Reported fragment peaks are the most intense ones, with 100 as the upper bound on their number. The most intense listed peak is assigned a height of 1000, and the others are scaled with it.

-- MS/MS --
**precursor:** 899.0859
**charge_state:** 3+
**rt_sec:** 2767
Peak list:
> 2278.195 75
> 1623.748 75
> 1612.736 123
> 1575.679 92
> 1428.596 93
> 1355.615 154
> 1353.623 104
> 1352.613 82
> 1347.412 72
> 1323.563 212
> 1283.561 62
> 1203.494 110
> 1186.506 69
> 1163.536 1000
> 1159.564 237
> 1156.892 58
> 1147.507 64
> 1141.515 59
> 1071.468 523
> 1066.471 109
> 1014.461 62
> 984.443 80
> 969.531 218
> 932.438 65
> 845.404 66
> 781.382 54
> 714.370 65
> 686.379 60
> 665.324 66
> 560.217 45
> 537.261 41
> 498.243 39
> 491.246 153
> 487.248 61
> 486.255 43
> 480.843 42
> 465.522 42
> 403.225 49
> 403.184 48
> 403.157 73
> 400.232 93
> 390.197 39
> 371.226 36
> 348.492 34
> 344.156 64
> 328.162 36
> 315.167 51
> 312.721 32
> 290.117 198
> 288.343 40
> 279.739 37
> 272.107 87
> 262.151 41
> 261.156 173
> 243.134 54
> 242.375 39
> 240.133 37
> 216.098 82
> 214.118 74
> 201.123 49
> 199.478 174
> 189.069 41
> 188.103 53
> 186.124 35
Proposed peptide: IEKDEVMSLNVNC(cam)PSC(cam)NTLTENK
ID confidence: 99%
Next best: none found
Modifications: carbamidomethylation on C13 and carbamidomethylation on C16 | Calculated mass: 2694.2299 Da | Precursor error: +2.2 ppm | Intensity explained: 38% | Backbone bonds with an ion: 12 of 22 | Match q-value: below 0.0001 | Protein: Putative zinc finger protein (A0A3Q0KMC4) | Organism: Schistosoma mansoni
Peak assignments:
- 243.134: b2
- 261.156: y2
- 315.167: internal-SLN
- 328.162: internal-NVN
- 371.226: b3
- 390.197: y3
- 486.255: b4
- 491.246: y4
- 560.217: internal-PSC(cam)NT
- 714.370: b6
- 845.404: b7
- 932.438: b8
- 1159.564: b10
- 1163.536: y10
- 1323.563: y11
- 1612.736: b14-NH3

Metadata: The specimen is from Schistosoma mansoni. The sample: material: esophageal fragment; time: adult, 45 days after mouse infection. Proteolytic enzyme: trypsin.